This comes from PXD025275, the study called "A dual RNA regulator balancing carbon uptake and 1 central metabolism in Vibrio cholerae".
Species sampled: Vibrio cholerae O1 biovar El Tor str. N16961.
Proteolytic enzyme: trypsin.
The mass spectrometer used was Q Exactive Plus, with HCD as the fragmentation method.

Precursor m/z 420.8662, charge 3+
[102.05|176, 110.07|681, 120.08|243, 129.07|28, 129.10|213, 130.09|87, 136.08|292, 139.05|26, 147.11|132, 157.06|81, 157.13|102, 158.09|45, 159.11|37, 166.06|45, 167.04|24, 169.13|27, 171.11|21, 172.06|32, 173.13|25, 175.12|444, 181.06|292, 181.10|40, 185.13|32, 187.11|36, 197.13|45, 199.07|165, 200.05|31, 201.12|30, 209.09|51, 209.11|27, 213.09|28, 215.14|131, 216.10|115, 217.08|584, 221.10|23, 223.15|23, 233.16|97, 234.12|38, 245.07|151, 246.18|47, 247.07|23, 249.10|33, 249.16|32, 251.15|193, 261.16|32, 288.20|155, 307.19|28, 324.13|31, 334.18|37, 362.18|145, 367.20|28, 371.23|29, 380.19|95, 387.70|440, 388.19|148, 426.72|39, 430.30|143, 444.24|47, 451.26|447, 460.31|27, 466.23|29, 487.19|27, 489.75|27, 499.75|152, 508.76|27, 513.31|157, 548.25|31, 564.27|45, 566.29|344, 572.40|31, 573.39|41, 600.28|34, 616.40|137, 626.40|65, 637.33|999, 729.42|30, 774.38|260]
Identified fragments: [(175.12, "y1 +R"), (288.20, "y2 +I"), (451.26, "y3 +Y"), (566.29, "y4 +D"), (637.33, "y5 +A"), (774.38, "y6 +H"), (387.70, "y6++"), (444.24, "y7++ +L"), (508.76, "y8++ +E"), (245.07, "b2 +DE"), (158.09, "y1-NH3"), (499.75, "y8-H2O++"), (564.27, "y9-H2O++"), (217.08, "a2"), (223.15, "internal-LH-CO"), (251.15, "internal-LH"), (324.13, "internal-HAD"), (362.18, "internal-ELH-H2O"), (380.19, "internal-ELH"), (487.19, "internal-HADY"), (102.05, "immonium E"), (110.07, "immonium H"), (136.08, "immonium Y")]
Sequence: DEELHADYIR, probability 99%
Calculated monoisotopic mass: 1259.5782 Da
Explained intensity: 62%
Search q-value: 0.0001
Source protein: Transcriptional reguator, TetR family (VC_0333, Q9KV25)
Location: 137-146
Neutral mass: 1259.577 Da
Residues whose order the peaks leave open: D1-E2